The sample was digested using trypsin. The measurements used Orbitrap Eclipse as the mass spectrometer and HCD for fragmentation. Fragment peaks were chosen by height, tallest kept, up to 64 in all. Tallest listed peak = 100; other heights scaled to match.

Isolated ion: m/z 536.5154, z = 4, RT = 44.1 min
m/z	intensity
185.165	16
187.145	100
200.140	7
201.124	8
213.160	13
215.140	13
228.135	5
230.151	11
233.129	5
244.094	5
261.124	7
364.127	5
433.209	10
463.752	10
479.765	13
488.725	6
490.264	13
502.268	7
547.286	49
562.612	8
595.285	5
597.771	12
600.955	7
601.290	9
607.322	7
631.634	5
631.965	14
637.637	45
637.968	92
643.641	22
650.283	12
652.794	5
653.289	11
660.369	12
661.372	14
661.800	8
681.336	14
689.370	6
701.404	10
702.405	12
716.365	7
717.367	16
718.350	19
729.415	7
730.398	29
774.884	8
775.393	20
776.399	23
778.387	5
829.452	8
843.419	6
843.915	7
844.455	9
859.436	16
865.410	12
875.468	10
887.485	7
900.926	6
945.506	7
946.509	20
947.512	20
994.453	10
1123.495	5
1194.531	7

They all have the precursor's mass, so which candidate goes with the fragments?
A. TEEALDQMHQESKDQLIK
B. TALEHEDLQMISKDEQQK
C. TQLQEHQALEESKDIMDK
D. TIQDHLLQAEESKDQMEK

Choose D, TIQDHLLQAEESKDQMEK.

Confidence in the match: 99%
Explained peaks: 187.145 = a(2); 215.140 = b(2); 433.209 = y(7)(2+); 488.725 = y(8)-18(2+); 502.268 = b(9)-17(2+); 562.612 = y(14)(3+); 595.285 = b(5); 597.771 = y(10)(2+); 600.955 = y(15)(3+); 601.290 = y(15)(3+) isotope; 643.641 = y(16)(3+); 650.283 = y(5); 652.794 = y(11)-18(2+); 653.289 = y(11)-17(2+); 661.800 = y(11)(2+); 681.336 = y(17)(3+); 774.884 = y(13)(2+); 843.419 = y(14)(2+); 843.915 = y(14)(2+) isotope; 865.410 = y(7); 900.926 = y(15)(2+); 994.453 = y(8); 1123.495 = y(9); 1194.531 = y(10)
Further peaks fit a co-eluting peptide: TKPYIQVDIGGGQTK (3+), giving 230.151 = b(2); 490.264 = b(4); 547.286 = y(6); 660.369 = y(7); 775.393 = y(8); 945.506 = b(8)